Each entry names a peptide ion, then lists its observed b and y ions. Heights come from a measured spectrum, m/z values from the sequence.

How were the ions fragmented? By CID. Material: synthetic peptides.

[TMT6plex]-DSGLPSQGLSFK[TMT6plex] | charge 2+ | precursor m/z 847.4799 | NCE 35
BEGIN PEAKS
345.20[0.12] (b1)
376.28[0.13] (y1)
432.23[0.08] (b2)
489.25[0.29] (b3)
523.34[0.06] (y2)
546.82[0.02] (y8++)
602.33[0.68] (b4)
603.36[0.08] (y9++)
610.38[0.20] (y3)
699.39[0.02] (b5)
723.46[0.06] (y4)
780.48[0.21] (y5)
786.42[0.04] (b6)
908.54[0.05] (y6)
914.48[0.10] (b7)
971.50[0.05] (b8)
995.57[0.06] (y7)
1084.58[0.11] (b9)
1092.63[1.00] (y8)
1171.62[0.06] (b10)
1205.71[0.03] (y9)
1262.73[0.05] (y10)
1318.68[0.06] (b11)
1349.76[0.12] (y11)
END PEAKS

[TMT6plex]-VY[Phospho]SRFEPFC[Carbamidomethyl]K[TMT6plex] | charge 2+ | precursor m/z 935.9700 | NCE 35
BEGIN PEAKS
329.24[0.05] (b1)
376.28[0.22] (y1)
536.31[0.12] (y2)
546.26[0.03] (b6++)
572.27[0.06] (b2)
606.82[0.01] (y7++)
650.34[0.02] (y8++)
659.30[0.03] (b3)
668.32[0.01] (b8++)
683.37[0.03] (y3)
748.34[0.06] (b9++)
771.85[0.05] (y9++)
780.43[1.00] (y4)
815.40[0.11] (b4)
909.47[0.21] (y5)
962.47[0.08] (b5)
1056.54[0.16] (y6)
1091.51[0.67] (b6)
1188.57[0.02] (b7)
1212.64[0.06] (y7)
1299.67[0.07] (y8)
1335.63[0.07] (b8)
1495.66[0.05] (b9)
1542.70[0.05] (y9)
END PEAKS

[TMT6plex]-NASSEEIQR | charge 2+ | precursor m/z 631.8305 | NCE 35
BEGIN PEAKS
273.16[0.04] (y4++)
303.18[0.06] (y2)
337.68[0.01] (y5++)
344.21[0.21] (b1)
381.19[0.03] (y6++)
415.25[0.12] (b2)
416.26[0.53] (y3)
460.23[0.04] (y8++)
502.28[0.10] (b3)
545.30[0.40] (y4)
589.31[0.08] (b4)
674.35[0.04] (y5)
718.36[0.41] (b5)
761.38[0.13] (y6)
847.40[1.00] (b6)
848.41[0.46] (y7)
919.45[0.29] (y8)
960.48[0.36] (b7)
1088.54[0.25] (b8)
END PEAKS

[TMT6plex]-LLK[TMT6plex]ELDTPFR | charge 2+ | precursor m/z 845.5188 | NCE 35
BEGIN PEAKS
343.25[0.02] (b1)
419.24[0.03] (y3)
456.34[0.02] (b2)
520.29[0.81] (y4)
585.88[0.07] (b6++)
635.31[0.02] (y5)
636.40[0.02] (b7++)
674.40[0.02] (y9++)
748.40[0.06] (y6)
758.46[0.04] (b9++)
813.60[0.10] (b3)
877.44[0.02] (y7)
942.64[0.06] (b4)
1055.72[0.03] (b5)
1170.75[1.00] (b6)
1234.70[0.03] (y8)
1271.80[0.03] (b7)
1347.78[0.04] (y9)
1515.92[0.03] (b9)
END PEAKS

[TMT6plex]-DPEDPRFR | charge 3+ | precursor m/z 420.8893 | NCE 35
BEGIN PEAKS
288.17[1.00] (y4++)
345.20[0.04] (b1)
458.74[0.08] (y7++)
686.32[0.28] (b4)
END PEAKS

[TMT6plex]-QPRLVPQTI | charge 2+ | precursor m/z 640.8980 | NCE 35
BEGIN PEAKS
233.15[0.06] (y2)
358.23[0.41] (b1)
362.74[0.08] (b4++)
412.27[0.22] (b5++)
458.26[0.43] (y4)
460.80[0.12] (b6++)
524.83[0.73] (b7++)
557.33[0.06] (y5)
575.35[0.61] (b8++)
611.38[0.10] (b3)
724.47[0.10] (b4)
823.54[1.00] (b5)
923.57[0.80] (y8)
1048.65[0.20] (b7)
1149.69[0.02] (b8)
END PEAKS

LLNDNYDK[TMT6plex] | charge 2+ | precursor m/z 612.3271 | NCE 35
BEGIN PEAKS
227.18[0.08] (b2)
341.22[0.05] (b3)
376.28[0.34] (y1)
456.25[0.14] (b4)
491.30[1.00] (y2)
499.24[0.51] (y6++)
555.79[0.18] (y7++)
570.29[0.11] (b5)
654.37[0.40] (y3)
733.35[0.12] (b6)
768.41[0.25] (y4)
848.38[0.12] (b7)
883.44[0.17] (y5)
997.48[0.20] (y6)
END PEAKS